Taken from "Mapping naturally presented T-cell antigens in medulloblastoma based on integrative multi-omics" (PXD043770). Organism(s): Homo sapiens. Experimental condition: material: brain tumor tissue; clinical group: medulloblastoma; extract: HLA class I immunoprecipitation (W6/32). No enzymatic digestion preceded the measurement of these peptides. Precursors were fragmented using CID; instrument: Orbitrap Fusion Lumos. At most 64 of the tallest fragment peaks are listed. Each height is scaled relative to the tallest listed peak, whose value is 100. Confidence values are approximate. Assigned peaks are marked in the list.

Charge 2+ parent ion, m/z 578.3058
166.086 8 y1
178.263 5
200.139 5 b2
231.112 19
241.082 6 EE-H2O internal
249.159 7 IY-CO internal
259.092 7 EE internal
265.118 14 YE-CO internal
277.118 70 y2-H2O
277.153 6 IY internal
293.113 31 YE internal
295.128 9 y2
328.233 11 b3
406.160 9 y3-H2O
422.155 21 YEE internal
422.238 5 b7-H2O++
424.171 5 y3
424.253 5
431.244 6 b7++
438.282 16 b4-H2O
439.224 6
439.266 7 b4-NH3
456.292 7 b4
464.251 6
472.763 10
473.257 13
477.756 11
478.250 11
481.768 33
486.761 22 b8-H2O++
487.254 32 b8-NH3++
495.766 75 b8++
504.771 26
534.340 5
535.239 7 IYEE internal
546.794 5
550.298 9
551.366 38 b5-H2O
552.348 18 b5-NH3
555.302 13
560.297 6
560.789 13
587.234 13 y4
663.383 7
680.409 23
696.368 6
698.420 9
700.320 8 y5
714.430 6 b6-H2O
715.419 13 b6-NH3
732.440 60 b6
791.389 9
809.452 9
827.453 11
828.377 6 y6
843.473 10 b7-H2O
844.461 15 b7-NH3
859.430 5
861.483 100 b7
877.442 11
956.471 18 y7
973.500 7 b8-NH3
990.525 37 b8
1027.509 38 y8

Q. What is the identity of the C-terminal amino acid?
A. It is phenylalanine (F).

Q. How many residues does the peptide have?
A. 9 residues long.

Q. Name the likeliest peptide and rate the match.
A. KAKQIYEEF
Confidence: 99%
Alternative assignments: none in contention